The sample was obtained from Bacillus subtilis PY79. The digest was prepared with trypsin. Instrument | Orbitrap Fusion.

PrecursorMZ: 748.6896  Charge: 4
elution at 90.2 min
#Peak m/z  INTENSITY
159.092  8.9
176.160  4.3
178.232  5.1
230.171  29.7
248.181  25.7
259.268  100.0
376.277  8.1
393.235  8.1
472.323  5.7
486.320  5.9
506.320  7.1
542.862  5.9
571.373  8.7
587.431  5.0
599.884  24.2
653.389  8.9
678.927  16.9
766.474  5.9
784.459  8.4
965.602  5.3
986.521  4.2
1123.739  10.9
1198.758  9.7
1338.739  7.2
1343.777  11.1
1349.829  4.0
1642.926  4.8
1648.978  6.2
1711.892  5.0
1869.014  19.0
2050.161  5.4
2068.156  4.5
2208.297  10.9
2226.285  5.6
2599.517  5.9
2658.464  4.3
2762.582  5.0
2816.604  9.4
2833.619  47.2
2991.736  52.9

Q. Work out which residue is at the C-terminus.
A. K = lysine.

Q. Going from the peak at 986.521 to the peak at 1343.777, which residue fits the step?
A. A gap of 357.256 fits lysine (K) with a TMT 6/10/11-plex tag, residue mass 357.258.

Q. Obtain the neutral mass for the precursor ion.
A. Result 2990.729 Da; calc: (m/z − 1.00728) × 4.

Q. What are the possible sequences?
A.
* [+229.1629]-YLFIK[+229.1629]PEALDK[+229.1629]SDNFFK[+229.1629] (99%)

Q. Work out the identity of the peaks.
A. 230.171 cleaved tag, 376.277 y1+, 393.235 b1+, 506.320 b2+, 653.389 b3+, 766.474 b4+, 784.459 y4+, 986.521 y6+, 1123.739 b5+, 1343.777 y7+, 1349.829 b7+, 1642.926 y10+, 1648.978 b10+, 1869.014 y12+, 2208.297 b13+, 2226.285 y13+, 2599.517 y16+, 2991.736 prec+

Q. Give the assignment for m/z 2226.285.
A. The annotation at m/z 2226.285 is y13+, which stands for the last 13 residues (KPEALDKSDNFFK), charge 1+.

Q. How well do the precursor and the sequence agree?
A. Referenced to the computed m/z of 748.6896, the error is 0.0 ppm.

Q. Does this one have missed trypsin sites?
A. Count: 1. Location: after K11.

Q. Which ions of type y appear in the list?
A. y1, y4, y6, y7, y10, y12, y13 and y16.